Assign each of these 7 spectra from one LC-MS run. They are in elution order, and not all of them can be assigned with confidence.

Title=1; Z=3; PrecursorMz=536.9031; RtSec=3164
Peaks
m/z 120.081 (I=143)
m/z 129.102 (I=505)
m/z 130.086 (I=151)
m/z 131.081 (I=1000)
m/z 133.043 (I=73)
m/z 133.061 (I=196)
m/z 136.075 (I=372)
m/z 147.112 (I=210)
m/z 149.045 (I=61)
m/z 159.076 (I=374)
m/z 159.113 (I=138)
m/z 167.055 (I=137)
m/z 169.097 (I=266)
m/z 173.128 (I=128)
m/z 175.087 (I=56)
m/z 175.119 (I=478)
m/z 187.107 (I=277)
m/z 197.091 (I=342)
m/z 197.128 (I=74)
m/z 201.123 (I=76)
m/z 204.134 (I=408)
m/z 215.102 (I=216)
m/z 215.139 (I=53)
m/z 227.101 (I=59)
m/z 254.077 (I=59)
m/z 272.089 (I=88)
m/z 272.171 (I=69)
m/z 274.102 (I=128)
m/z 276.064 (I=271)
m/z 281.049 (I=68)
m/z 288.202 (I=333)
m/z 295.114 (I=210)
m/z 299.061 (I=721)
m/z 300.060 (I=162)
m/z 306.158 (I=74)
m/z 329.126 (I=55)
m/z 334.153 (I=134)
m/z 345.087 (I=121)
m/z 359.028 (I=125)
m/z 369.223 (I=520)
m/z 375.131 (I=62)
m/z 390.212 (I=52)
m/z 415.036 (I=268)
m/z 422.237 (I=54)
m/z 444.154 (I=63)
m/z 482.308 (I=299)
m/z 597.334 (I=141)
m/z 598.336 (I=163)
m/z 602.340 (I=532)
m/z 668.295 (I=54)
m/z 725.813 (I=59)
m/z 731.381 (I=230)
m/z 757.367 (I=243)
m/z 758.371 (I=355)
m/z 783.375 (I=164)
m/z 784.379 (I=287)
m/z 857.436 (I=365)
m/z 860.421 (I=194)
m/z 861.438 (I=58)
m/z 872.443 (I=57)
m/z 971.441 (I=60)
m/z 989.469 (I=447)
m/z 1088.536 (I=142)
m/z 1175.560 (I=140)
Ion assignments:
a2	131.081
Imm-C(cam)	133.043
b2	159.076
y1	175.119
b3	274.102
y4	602.340
y10^2	668.295
y11^2	725.813
y5	731.381
y6	860.421
y7-H2O	971.441
y7	989.469
y8	1088.536
y9	1175.560
Peptide: SADC(cam)SVEEEPW(ox)KR (60%); or SADC(cam)SVEEEP(ox)WKR (10%); or another sequence or form (30%)

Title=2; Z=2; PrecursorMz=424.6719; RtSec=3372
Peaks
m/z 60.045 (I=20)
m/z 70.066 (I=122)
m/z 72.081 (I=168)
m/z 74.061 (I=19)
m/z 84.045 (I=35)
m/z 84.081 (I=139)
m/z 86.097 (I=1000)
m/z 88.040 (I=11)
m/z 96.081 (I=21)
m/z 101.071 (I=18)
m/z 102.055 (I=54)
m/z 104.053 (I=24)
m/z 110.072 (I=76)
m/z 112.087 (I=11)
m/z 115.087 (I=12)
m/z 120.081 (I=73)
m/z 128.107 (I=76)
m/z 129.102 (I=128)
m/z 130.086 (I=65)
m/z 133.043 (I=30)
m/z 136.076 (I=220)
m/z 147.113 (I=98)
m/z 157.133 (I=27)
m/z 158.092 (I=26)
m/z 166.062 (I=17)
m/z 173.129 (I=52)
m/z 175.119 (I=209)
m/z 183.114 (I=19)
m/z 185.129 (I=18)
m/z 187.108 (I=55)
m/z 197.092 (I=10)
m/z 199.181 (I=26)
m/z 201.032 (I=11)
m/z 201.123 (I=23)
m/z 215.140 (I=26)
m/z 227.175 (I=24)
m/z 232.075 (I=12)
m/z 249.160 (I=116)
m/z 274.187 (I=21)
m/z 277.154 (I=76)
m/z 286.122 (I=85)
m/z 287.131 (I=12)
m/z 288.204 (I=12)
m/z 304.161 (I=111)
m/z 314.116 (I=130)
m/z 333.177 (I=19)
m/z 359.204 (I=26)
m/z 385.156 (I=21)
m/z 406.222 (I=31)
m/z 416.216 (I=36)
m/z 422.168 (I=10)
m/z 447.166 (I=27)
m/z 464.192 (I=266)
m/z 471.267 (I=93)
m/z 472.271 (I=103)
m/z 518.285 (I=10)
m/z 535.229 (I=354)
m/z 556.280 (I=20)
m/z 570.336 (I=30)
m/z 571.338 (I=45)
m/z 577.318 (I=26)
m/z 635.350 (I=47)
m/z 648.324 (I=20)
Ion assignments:
Imm-E-H2O	84.045
Imm-L/I	86.097
Imm-E	102.055
Imm-R-NH3	112.087
Imm-C(cam)	133.043
internal LA-CO	157.133
y1-NH3	158.092
y1	175.119
internal LA	185.129
b2	201.032
internal AC(cam)	232.075
a3	286.122
y2-NH3	287.131
y2	304.161
b3	314.116
b4	385.156
y3-NH3	447.166
y3	464.192
y4	535.229
Peptide: C(pyrocam)GLAC(cam)ER (70%); or another sequence or form (30%)

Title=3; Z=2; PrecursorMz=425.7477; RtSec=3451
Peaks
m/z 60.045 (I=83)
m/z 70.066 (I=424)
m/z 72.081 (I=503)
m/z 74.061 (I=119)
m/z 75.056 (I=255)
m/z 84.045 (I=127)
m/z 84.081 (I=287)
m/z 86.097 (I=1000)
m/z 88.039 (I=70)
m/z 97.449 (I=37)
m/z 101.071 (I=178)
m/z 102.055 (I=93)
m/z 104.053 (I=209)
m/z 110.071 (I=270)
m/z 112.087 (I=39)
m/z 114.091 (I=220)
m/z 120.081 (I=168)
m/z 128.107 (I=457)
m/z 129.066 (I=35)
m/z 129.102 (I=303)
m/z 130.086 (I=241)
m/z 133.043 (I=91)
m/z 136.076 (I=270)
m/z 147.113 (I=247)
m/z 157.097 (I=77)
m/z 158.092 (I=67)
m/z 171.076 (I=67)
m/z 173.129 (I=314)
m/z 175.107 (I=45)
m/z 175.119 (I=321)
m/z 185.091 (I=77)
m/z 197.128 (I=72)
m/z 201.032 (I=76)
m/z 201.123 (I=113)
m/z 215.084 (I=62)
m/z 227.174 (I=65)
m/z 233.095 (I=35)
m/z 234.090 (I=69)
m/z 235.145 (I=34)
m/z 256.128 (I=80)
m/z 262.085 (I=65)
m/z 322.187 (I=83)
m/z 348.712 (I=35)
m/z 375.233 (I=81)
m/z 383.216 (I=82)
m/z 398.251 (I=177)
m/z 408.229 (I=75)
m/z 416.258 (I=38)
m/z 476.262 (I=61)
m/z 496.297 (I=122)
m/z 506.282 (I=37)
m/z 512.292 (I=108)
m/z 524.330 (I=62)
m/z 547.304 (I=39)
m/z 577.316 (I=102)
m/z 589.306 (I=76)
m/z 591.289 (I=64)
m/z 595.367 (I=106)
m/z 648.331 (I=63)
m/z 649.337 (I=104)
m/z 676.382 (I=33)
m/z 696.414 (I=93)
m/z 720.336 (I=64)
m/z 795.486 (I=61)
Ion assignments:
Imm-V	72.081
Imm-L/I	86.097
Imm-H	110.071
Imm-R-NH3	112.087
a1	114.091
y1-NH3	158.092
y1	175.119
b2	256.128
internal IHA	322.187
y3	383.216
y4	496.297
y5	595.367
b6	676.382
Peptide: (ac)-VNVIHAR (45%); or another sequence or form (55%)

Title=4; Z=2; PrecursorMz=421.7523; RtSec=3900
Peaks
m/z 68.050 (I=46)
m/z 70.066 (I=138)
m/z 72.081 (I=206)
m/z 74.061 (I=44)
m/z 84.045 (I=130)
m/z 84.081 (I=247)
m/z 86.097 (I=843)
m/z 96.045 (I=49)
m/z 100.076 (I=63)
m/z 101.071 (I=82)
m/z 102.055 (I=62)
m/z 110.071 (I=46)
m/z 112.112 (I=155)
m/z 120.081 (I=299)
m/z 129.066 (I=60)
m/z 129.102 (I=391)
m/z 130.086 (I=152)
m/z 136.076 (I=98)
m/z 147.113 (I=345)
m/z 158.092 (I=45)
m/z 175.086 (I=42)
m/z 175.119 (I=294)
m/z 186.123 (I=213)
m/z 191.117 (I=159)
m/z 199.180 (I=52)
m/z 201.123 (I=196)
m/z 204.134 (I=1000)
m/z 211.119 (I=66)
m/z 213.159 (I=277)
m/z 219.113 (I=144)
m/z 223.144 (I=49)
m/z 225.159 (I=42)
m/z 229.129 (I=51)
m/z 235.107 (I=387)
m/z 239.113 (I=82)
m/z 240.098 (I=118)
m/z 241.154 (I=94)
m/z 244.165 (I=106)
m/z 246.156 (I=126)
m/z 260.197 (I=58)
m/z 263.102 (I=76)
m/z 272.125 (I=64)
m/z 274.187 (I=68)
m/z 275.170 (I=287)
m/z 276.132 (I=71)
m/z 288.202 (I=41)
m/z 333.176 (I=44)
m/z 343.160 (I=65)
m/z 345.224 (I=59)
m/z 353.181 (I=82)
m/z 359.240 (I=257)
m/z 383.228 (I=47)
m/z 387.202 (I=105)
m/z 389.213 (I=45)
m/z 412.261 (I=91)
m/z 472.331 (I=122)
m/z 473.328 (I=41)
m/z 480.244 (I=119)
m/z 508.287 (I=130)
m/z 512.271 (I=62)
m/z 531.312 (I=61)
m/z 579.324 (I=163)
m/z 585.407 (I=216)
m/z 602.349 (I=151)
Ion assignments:
Imm-T	74.061
Imm-E-H2O	84.045
Imm-K-NH3	84.081
Imm-L/I	86.097
Imm-E	102.055
a1	112.112
y1-H2O	129.102
y1-NH3	130.086
y1	147.113
a2	213.159
b2-H2O	223.144
b2	241.154
y2	260.197
internal AAE	272.125
internal AAEA	343.160
b4	383.228
b5	512.271
y5	531.312
y6	602.349
Peptide: (+26)-ITAAEALK (75%); or another sequence or form (25%)

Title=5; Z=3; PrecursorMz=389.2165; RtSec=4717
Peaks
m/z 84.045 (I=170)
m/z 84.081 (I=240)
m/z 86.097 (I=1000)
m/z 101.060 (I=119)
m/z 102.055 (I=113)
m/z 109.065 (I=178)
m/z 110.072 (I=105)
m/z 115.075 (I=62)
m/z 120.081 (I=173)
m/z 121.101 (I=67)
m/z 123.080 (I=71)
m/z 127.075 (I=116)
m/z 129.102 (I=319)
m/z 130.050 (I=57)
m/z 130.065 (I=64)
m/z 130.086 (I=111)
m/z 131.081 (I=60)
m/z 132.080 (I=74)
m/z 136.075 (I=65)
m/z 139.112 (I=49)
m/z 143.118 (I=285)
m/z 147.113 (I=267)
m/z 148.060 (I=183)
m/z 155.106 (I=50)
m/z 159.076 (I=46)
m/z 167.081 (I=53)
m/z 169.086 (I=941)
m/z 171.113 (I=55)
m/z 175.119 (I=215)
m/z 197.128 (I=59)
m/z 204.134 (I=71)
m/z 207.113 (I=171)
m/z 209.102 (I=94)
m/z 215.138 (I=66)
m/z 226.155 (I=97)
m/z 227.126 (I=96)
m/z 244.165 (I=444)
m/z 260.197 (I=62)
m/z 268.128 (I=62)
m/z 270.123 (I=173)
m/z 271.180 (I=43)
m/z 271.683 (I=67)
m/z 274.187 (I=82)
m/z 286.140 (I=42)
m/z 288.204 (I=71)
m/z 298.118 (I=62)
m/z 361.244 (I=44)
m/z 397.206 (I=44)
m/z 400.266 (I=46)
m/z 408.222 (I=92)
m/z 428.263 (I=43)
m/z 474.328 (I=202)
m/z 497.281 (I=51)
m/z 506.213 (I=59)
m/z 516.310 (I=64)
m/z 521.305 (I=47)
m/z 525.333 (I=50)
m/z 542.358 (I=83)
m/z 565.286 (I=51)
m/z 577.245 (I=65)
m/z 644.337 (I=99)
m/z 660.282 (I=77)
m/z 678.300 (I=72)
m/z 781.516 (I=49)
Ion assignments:
Imm-E-H2O	84.045
Imm-K-NH3	84.081
Imm-L/I	86.097
Imm-E	102.055
Imm-F	120.081
y1-H2O	129.102
y1-NH3	130.086
y1	147.113
y2	204.134
a4	400.266
y4	408.222
b4	428.263
b5-H2O	497.281
y5	521.305
b6	644.337
Peptide: RASLSEIGFGK with an M+1 precursor (70%); or another sequence or form (30%)

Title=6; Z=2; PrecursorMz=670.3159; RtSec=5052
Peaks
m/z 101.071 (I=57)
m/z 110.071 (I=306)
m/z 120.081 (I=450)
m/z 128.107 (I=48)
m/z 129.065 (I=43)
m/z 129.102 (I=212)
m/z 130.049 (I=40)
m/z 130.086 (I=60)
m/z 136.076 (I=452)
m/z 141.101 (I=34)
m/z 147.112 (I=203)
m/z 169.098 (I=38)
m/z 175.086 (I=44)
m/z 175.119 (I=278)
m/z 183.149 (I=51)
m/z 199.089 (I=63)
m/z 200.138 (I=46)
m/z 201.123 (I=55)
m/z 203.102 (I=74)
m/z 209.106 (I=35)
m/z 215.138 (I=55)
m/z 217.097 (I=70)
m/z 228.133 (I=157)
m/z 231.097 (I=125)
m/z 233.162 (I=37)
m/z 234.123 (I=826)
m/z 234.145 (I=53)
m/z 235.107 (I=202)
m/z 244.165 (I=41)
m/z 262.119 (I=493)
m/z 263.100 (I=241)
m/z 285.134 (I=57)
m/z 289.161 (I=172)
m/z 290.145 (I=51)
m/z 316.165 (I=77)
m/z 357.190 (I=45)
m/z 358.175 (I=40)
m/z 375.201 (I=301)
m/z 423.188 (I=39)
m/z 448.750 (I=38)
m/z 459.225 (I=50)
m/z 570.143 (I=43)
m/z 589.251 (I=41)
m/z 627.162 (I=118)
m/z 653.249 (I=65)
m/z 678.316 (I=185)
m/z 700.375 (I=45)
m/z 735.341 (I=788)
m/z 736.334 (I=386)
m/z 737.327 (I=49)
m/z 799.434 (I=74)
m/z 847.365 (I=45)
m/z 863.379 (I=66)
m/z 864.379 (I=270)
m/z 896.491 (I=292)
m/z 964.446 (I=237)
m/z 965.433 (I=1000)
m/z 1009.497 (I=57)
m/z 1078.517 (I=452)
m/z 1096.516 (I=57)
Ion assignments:
Imm-F	120.081
Imm-Y	136.076
y1	175.119
internal TQ(deam)-CO	203.102
internal IT	215.138
internal TQ(deam)	231.097
a2	234.123
b2	262.119
y2	289.161
b3-H2O	357.190
b3-NH3	358.175
b3	375.201
b4-NH3	459.225
y5	678.316
y6	735.341
y7-NH3	847.365
y7	864.379
y8	965.433
y9	1078.517
Peptide: NFITQ(deam)GPYENR (98%)
Chemical formula: C59H86N16O20
Calculated monoisotopic mass: 1338.6204 Da
Explained intensity: 61%

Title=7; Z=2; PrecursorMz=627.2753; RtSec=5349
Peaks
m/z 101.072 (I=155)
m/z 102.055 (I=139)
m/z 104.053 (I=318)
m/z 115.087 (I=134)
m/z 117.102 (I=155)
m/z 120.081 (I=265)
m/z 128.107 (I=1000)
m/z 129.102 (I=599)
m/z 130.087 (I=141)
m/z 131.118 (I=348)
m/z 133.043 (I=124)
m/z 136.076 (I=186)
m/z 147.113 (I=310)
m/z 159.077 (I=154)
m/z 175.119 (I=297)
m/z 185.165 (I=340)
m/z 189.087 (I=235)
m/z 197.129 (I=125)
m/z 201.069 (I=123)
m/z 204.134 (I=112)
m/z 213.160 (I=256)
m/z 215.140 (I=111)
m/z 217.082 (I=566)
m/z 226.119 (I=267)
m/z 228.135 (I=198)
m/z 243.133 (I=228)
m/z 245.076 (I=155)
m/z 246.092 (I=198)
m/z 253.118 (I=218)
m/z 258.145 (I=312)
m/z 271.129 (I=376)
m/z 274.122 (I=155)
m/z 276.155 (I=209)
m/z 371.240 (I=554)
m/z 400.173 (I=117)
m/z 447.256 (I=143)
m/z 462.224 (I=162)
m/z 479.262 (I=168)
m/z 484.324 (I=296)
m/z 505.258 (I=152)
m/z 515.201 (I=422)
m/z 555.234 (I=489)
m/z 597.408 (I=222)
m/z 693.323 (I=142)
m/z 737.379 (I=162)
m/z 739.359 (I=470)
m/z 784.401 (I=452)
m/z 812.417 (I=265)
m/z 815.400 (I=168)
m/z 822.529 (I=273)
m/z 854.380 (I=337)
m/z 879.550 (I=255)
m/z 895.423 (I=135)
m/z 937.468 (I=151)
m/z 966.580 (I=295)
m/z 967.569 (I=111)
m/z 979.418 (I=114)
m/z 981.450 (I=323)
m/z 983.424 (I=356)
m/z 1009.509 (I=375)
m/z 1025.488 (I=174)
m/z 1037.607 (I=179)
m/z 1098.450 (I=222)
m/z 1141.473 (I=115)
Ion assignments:
Imm-E	102.055
a1	128.107
Imm-C(cam)	133.043
Imm-Y	136.076
y1	175.119
a2	243.133
b2-H2O	253.118
b2	271.129
b3	400.173
b4	515.201
y4	555.234
y6	739.359
y7	854.380
y8	983.424
y9	1098.450
Peptide: (ac)-LDEDLAGYC(cam)R (85%); or another sequence or form (15%)
Chemical formula: C52H80N14O20S
Calculated monoisotopic mass: 1252.5394 Da
Explained intensity: 31%
Species: Mus musculus

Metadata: Sample species: Mus musculus. Conditions of this sample: material: whole brain lysate immunoprecipitate; treatment: anti-Gαo IP, GDP; dose: 100 µM nucleotide; extract: gel plug in-gel tryptic digest. Proteolysis: trypsin. Spectra were acquired on Q Exactive Plus.